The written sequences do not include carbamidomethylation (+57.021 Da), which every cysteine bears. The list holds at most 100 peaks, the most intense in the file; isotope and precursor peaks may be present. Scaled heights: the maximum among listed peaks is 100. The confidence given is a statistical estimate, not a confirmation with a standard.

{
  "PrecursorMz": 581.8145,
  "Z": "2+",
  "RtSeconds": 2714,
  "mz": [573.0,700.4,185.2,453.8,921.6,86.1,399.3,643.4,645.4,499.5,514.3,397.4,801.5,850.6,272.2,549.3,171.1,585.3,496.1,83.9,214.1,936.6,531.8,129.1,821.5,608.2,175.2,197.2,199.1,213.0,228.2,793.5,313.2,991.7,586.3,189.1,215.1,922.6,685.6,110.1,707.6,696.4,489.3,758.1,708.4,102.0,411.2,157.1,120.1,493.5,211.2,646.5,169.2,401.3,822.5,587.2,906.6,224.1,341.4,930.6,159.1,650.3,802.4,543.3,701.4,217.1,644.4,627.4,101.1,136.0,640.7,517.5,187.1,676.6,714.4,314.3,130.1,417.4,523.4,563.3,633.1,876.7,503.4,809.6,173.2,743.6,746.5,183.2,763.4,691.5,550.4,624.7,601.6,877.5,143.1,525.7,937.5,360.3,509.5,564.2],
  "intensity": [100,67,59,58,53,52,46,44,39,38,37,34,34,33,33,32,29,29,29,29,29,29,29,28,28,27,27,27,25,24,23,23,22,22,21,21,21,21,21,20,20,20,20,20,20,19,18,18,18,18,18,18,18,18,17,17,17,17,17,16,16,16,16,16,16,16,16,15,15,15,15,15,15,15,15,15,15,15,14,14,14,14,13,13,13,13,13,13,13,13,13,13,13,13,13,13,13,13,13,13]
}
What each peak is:
175.2: y1 +R
549.3: y5
696.4: y6 +F
793.5: y7 +P
397.4: y7 2+
850.6: y8 +G
921.6: y9 +A
313.2: b3 +QLA
224.1: b2-H2O
101.1: a1
214.1: a2
573.0: p-H2O 2+
86.1: L/I immonium
120.1: F immonium
550.4: y5 M+1
922.6: y9 M+1
Best match: QLAGPFSTVSR
Posterior probability: 99%
Formula: C51H83N15O16
Calculated monoisotopic mass: 1161.6142 Da
Precursor error: +0.2 ppm
Bonds covered: 6 of 10
Protein's organism: Toxoplasma gondii
Measured neutral mass: 1161.614 Da

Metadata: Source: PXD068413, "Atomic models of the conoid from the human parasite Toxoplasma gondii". The sample was obtained from Toxoplasma gondii. Digest: trypsin. Source instrument: Orbitrap Eclipse. Fragment tolerance: 0.5 m/z.